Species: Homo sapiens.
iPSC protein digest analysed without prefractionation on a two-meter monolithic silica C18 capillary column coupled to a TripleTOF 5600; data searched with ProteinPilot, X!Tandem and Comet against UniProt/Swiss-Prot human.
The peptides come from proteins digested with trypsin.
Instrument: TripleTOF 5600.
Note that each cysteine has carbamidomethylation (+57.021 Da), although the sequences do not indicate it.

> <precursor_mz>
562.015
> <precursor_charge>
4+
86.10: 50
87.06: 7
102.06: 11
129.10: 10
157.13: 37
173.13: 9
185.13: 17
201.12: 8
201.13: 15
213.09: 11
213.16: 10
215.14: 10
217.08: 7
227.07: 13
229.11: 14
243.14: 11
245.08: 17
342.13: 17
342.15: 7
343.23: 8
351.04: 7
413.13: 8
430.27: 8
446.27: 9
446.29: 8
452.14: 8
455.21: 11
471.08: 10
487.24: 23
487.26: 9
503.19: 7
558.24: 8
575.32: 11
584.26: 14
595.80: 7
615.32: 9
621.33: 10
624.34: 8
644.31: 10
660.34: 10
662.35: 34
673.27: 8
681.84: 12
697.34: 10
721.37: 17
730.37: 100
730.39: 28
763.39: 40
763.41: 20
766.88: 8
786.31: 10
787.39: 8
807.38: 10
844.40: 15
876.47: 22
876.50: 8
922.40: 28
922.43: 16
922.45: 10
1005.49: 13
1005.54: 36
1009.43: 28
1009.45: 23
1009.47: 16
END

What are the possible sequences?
{"AIEDEGGNPDEIEITSEGNKK": "99%"}

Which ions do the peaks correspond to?
86.10 = imm(L/I) | 87.06 = imm(N) | 102.06 = imm(E) | 129.10 = y_1-H2O | 157.13 = a_2 | 185.13 = b_2 | 215.14 = int IT | 243.14 = int IE | 245.08 = int ED | 342.13 = int PDE | 446.27 = y_4 | 455.21 = int PDEI | 487.24 = y_13+++ | 558.24 = b_5 | 575.32 = y_5 | 584.26 = int PDEIE | 615.32 = y_11-H2O++ | 662.35 = y_6 | 681.84 = y_12++ | 697.34 = int PDEIEI | 721.37 = y_13-H2O++ | 730.37 = y_13++ | 763.39 = y_7 | 786.31 = b_8 | 787.39 = y_14++ | 807.38 = y_15-NH3++ | 844.40 = y_16++ | 876.47 = y_8 | 1005.54 = y_9